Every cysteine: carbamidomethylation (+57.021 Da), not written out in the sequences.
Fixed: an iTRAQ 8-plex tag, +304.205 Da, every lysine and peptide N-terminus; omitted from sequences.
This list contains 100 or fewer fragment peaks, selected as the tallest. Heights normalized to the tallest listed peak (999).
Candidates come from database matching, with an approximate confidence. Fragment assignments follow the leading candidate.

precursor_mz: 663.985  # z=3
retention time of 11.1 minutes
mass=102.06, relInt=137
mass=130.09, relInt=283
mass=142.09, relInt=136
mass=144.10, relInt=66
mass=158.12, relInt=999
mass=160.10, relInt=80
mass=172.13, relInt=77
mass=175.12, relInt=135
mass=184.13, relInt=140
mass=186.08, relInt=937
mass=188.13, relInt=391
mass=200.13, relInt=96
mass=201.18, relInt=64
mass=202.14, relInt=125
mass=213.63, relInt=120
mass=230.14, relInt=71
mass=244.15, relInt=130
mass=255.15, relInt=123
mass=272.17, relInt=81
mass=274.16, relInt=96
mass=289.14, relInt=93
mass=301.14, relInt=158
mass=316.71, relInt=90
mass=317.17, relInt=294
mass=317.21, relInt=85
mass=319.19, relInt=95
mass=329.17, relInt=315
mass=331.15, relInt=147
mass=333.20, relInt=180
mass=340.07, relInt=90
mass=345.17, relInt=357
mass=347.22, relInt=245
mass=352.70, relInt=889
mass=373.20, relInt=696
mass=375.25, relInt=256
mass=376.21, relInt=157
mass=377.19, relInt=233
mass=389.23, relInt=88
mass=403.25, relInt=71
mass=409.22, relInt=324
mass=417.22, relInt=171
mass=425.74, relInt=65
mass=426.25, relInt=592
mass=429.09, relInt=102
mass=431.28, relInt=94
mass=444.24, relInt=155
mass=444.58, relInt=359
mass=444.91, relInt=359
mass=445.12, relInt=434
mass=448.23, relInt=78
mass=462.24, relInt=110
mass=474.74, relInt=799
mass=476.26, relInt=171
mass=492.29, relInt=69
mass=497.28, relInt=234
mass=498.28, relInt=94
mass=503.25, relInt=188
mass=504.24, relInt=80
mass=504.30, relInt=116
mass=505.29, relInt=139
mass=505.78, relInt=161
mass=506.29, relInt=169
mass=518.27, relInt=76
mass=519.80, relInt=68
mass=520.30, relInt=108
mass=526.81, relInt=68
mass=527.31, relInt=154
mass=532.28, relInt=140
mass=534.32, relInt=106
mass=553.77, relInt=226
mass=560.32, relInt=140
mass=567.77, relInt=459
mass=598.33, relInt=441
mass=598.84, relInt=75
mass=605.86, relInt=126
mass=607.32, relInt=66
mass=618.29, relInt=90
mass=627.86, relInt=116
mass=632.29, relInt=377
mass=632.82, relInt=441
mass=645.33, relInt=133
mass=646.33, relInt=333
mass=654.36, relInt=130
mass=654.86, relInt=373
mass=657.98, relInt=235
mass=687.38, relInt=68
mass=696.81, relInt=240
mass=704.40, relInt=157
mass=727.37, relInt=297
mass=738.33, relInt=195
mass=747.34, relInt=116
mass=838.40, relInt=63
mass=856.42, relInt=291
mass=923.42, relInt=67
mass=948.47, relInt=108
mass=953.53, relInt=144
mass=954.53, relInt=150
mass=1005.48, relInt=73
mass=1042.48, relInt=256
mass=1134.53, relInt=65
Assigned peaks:
| m/z | ion |
|---|---|
| 102.06 | imm(E) |
| 175.12 | y1 |
| 213.63 | y4^2+ |
| 255.15 | y2-17 |
| 272.17 | y2 |
| 352.70 | b4^2+ |
| 409.22 | y4-17 |
| 417.22 | b5^2+ |
| 426.25 | y4 |
| 474.74 | b6^2+ |
| 497.28 | y5 |
| 498.28 | y5 isotope |
| 503.25 | b7^2+ |
| 567.77 | b8^2+ |
| 598.33 | y6 |
| 632.29 | b9^2+ |
| 657.98 | precursor-18^3+ |
| 687.38 | b4-17 |
| 696.81 | b10^2+ |
| 704.40 | b4 |
| 727.37 | y7 |
| 738.33 | b11-18^2+ |
| 747.34 | b11^2+ |
| 838.40 | y8-18 |
| 856.42 | y8 |
| 948.47 | b6 |
| 1005.48 | b7 |
| 1042.48 | y10 |
| 1134.53 | b8 |
Likeliest peptide: RGADEDGEEETAPGPR (confidence 99%)
Modified residues: only the fixed ones
Elemental formula: C73[13C]7H128N25[15N]O33
Calculated monoisotopic mass: 1988.9342 Da
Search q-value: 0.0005
Protein match: Protein tweety homolog (Ttyh3, A0A0G2K0W3)

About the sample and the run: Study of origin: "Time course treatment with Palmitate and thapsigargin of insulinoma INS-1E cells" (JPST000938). The sample was obtained from Rattus rattus. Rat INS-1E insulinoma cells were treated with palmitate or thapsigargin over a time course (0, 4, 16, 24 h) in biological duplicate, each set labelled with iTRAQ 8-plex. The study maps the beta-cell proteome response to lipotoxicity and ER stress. Experimental condition: material: INS-1E insulinoma cells; strain: INS-1E. Proteins were cut into peptides with trypsin. MS instrument: LTQ Orbitrap Velos | fragmentation: HCD.